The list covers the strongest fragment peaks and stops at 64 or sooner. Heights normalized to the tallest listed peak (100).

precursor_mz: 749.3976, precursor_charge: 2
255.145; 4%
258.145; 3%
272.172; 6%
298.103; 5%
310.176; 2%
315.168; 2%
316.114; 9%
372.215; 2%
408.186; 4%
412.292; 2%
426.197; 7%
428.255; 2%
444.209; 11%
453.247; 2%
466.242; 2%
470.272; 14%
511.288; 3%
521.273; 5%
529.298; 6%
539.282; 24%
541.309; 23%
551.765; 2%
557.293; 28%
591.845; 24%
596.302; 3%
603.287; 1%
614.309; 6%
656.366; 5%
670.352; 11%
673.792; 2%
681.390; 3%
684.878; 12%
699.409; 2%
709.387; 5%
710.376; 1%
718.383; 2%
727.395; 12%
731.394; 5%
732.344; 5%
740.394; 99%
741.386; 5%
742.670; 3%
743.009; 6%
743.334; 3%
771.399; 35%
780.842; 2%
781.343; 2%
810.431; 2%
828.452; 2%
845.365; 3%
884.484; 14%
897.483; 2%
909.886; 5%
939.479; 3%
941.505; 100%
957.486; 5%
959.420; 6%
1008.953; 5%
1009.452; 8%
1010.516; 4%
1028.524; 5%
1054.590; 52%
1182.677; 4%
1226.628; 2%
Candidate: EGEKLGLTEAPTPR, probability 99%
Mods: none | Calculated mass: 1496.7835 Da | Precursor error: -1.9 ppm | Cleavages seen: 11 of 13 | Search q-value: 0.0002 | Protein match: Propionyl-CoA carboxylase, alpha subunit (pccA, Q1DDA2) | Precursor neutral mass: 1496.781 Da | Peptide ends: one end was not made by the enzyme | Order taken from the database: P11-T12, P13-R14
Annotation: y2-NH3+ = 255.145, internal EK = 258.145, y2+ = 272.172, b3-H2O+ = 298.103, internal GEK = 315.168, b3+ = 316.114, internal KLGL = 412.292, b4-H2O+ = 426.197, b4+ = 444.209, y4-NH3+ = 453.247, y4+ = 470.272, a5+ = 529.298, b5-H2O+ = 539.282, y5+ = 541.309, b5+ = 557.293, y11++ = 591.845, b6-H2O+ = 596.302, b6+ = 614.309, y12++ = 656.366, y6+ = 670.352, y13++ = 684.878, b7-H2O+ = 709.387, b7-NH3+ = 710.376, b7+ = 727.395, p-H2O++ = 740.394, y7+ = 771.399, b8-H2O+ = 810.431, b8+ = 828.452, y8+ = 884.484, b9-H2O+ = 939.479, y9+ = 941.505, b9+ = 957.486, b10-H2O+ = 1010.516, b10+ = 1028.524, y10+ = 1054.590, y11+ = 1182.677, b12+ = 1226.628

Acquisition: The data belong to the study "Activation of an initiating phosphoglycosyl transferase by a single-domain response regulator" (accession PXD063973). The biological source of the sample is Myxococcus xanthus DK 1622. Sample details: strain: DK1622 background; material: cells. Cleaved with trypsin. Setup: Orbitrap Exploris 480, HCD.